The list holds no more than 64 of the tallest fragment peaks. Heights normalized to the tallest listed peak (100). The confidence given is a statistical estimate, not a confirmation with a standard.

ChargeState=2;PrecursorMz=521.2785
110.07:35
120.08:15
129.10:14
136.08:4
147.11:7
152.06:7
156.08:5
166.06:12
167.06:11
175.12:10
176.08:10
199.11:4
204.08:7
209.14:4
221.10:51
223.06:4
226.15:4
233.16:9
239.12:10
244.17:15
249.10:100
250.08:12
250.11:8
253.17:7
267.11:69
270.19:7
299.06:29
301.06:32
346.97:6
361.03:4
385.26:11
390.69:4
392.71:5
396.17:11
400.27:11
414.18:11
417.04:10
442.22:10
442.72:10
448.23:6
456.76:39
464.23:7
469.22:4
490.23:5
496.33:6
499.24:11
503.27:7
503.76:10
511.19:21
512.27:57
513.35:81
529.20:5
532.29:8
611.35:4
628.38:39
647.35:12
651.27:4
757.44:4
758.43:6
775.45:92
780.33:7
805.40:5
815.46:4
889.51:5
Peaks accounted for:
147.11  y1
244.17  y2
400.27  y3
513.35  y4
628.38  y5
775.45  y6
456.76  y7(2+)
267.11  b2
414.18  b3
529.20  b4
448.23  b7(2+)
129.10  y1-H2O
226.15  y2-H2O
496.33  y4-NH3
611.35  y5-NH3
757.44  y6-H2O
249.10  b2-H2O
396.17  b3-H2O
511.19  b4-H2O
390.69  b6-H2O(2+)
239.12  a2
512.27  parent-H2O(2+)
270.19  int. LR
532.29  int. FDLR
110.07  Imm-H
120.08  Imm-F
Best candidate: EHFDLRPK
How sure: almost certain, 99%
PTMs: none | Formula: C47H72N14O13 | Calculated monoisotopic mass: 1040.5403 Da | Precursor mass error: +2.0 ppm | Explained intensity: 65% | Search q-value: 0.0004 | Protein: S-adenosylmethionine synthase (metK, Q2T267) | Organism: Burkholderia thailandensis | Observed mass: 1040.542 Da

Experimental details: Organisms in this study: Homo sapiens and Burkholderia thailandensis. The sample was digested using trypsin. Data were collected on Q Exactive.